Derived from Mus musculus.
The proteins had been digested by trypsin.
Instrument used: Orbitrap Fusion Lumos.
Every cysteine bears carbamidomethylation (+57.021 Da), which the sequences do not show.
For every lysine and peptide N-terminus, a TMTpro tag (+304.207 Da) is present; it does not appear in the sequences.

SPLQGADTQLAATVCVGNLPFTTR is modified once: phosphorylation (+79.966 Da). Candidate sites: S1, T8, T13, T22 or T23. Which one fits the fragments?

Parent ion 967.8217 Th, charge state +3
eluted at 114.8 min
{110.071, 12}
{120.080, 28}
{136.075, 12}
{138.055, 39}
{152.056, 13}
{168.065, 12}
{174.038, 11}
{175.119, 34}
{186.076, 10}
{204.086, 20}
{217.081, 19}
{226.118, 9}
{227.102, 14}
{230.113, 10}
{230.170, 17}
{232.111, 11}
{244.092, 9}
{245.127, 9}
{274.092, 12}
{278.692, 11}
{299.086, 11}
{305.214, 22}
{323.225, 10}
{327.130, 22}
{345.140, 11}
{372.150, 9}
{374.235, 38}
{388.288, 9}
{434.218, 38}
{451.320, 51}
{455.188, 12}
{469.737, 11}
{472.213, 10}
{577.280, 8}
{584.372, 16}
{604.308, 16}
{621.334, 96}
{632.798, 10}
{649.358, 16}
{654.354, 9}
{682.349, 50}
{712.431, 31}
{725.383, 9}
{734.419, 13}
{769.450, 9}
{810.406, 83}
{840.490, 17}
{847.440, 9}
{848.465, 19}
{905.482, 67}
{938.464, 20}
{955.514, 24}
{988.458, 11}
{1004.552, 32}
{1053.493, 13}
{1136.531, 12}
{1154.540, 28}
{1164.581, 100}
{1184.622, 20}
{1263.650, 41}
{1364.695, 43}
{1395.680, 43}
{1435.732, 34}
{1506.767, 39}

site: S1 | peptide: S[Phospho]PLQGADTQLAATVCVGNLPFTTR. Ion(s) b3 at 682.349, b4 at 810.406 and b6 at 938.464: match for S1, no match for T8. The evidence from b3 at 682.349, b4 at 810.406 and y12 at 1364.695 fits S1 and not T13. For y5 at 621.334, b4 at 810.406 and y10 at 1164.581, S1 gives a match and placement on T22 gives none.

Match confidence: very high
Interpreted peaks:
mz,ion
175.119,y1 +R
621.334,y5
734.419,y6 +L
848.465,y7 +N
905.482,y8 +G
1004.552,y9 +V
1164.581,y10 +C
1263.650,y11 +V
1364.695,y12 +T
1435.732,y13 +A
1506.767,y14 +A
472.213,b1 +S[Phospho]
682.349,b3 +PL
810.406,b4 +Q
938.464,b6 +GA
1053.493,b7 +D
1154.540,b8 +T
1395.680,b10 +QL
604.308,y5-NH3
584.372,b3-H3PO4
712.431,b4-H3PO4
769.450,b5-H3PO4
840.490,b6-H3PO4
955.514,b7-H3PO4
1136.531,b8-H2O
1184.622,b9-H3PO4
654.354,a3
217.081,internal DT
230.113,internal TQ
244.092,internal GAD
245.127,internal PF
327.130,internal DTQ-H2O
345.140,internal DTQ
372.150,internal QGAD
120.080,imm. F
305.214,intact tag